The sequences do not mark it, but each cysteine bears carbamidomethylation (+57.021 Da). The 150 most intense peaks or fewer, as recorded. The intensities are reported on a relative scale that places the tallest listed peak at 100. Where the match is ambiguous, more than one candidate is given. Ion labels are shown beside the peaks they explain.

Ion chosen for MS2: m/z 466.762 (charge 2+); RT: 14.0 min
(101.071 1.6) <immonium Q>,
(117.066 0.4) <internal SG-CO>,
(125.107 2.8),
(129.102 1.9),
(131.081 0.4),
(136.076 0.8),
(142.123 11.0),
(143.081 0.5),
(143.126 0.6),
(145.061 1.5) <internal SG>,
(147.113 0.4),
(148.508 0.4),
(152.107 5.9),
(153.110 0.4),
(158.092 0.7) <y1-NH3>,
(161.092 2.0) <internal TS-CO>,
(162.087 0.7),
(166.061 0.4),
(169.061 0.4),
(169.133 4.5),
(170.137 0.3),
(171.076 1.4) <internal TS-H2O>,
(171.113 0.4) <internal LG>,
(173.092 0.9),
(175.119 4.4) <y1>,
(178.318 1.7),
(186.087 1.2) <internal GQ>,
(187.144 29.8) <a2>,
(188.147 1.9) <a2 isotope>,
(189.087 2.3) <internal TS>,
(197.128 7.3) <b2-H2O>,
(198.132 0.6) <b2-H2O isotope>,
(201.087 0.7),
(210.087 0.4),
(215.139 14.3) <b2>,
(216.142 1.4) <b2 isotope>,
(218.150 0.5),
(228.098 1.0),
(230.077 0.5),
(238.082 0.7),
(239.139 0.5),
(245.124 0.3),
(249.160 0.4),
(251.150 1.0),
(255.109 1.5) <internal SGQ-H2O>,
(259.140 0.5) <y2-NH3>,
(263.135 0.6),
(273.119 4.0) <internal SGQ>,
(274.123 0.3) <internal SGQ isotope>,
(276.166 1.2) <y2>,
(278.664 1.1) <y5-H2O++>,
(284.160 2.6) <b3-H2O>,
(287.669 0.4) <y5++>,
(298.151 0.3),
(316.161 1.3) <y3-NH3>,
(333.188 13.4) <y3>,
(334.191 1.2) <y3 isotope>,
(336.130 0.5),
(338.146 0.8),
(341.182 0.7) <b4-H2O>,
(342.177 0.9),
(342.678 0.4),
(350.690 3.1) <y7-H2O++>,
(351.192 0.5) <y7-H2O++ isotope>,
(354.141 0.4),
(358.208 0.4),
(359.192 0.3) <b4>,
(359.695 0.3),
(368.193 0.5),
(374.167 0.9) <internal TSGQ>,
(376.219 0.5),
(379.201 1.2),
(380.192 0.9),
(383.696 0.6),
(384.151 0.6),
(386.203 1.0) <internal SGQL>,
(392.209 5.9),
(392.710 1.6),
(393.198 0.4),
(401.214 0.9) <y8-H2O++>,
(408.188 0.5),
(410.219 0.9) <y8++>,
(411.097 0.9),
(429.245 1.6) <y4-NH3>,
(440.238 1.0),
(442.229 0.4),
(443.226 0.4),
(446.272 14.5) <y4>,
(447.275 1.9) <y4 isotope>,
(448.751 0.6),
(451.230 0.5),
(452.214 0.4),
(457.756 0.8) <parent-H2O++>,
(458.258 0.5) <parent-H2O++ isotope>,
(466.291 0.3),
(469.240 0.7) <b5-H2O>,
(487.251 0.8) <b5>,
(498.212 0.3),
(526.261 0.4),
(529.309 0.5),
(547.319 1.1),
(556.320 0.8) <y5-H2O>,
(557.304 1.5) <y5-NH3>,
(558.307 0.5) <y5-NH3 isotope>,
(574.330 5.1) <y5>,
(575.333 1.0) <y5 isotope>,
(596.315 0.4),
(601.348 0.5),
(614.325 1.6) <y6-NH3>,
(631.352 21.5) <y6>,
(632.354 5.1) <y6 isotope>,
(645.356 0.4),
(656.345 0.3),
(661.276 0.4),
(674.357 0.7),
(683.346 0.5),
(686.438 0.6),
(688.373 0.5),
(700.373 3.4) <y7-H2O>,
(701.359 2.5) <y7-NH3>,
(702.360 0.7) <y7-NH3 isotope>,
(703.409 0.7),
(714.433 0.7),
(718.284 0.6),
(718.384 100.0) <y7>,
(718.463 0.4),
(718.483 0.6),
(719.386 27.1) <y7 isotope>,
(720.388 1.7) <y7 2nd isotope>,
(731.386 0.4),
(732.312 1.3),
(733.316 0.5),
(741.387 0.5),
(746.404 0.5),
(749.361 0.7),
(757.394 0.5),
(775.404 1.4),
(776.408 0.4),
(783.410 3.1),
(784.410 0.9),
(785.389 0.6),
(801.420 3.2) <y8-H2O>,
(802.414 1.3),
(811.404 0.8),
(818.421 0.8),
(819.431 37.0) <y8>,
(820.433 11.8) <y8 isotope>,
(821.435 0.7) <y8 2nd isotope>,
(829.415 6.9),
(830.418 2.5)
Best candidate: LTSGQLGTR - 0.99
Modified residues: none | Calculated mass: 931.5087 Da | Bond coverage: 8 of 8 | Precursor neutral mass: 931.509 Da | Stretches of unproven order: none

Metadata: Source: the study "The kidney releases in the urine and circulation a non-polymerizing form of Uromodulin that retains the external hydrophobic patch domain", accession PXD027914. Protease used: trypsin. Fragmented by HCD.